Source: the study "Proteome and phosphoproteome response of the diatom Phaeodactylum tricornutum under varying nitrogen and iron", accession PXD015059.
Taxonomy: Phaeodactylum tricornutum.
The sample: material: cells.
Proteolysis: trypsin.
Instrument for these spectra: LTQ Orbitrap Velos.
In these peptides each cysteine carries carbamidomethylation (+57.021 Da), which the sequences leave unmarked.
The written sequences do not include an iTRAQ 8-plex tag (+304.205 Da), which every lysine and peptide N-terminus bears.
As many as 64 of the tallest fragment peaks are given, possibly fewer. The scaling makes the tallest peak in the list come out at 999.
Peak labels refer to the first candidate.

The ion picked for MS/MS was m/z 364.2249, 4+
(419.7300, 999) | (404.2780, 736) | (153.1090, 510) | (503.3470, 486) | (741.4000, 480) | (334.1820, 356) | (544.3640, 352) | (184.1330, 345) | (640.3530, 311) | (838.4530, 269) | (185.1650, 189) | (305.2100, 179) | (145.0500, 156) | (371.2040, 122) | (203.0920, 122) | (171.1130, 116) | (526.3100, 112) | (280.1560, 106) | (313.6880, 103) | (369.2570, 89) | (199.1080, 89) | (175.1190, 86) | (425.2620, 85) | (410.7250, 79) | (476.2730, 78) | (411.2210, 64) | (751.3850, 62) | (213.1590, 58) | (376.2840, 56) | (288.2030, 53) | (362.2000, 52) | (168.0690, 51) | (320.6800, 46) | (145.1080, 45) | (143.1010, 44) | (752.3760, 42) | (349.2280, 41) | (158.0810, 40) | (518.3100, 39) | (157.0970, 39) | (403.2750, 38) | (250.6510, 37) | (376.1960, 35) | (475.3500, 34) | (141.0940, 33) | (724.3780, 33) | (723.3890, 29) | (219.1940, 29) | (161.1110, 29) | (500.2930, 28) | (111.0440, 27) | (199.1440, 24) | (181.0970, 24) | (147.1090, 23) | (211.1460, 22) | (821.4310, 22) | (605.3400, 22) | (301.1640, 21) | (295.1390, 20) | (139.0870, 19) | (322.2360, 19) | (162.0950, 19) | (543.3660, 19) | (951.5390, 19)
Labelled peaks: 419.73: y7++, 404.28: b1, 503.35: b2, 741.40: y6, 640.35: y5, 838.45: y7, 185.17: internal-VL-CO, 305.21: cleaved tag, 371.20: y6++, 171.11: internal-PT-CO, 526.31: y4, 280.16: y7+++, 199.11: internal-PT, 175.12: y1, 425.26: y3, 410.73: y7-H2O++, 476.27: y8++, 411.22: y7-NH3++, 213.16: internal-VL, 376.28: a1, 288.20: y2, 362.20: y6-H2O++, 320.68: y5++, 475.35: a2, 724.38: y6-NH3, 723.39: y6-H2O, 181.10: internal-PT-H2O, 211.15: internal-LP, 821.43: y7-NH3, 951.54: y8
Peptide matches:
1. VVLPTNTHLR (firm)
Theoretical neutral mass: 1452.8720 Da
Matched intensity: 64%
Bond coverage: 9 of 9
From protein: Cytochrome c oxidase subunit 2 (cox2, F1DGM7)
Organism: Phaeodactylum tricornutum
Order not fixed by the main ion series: none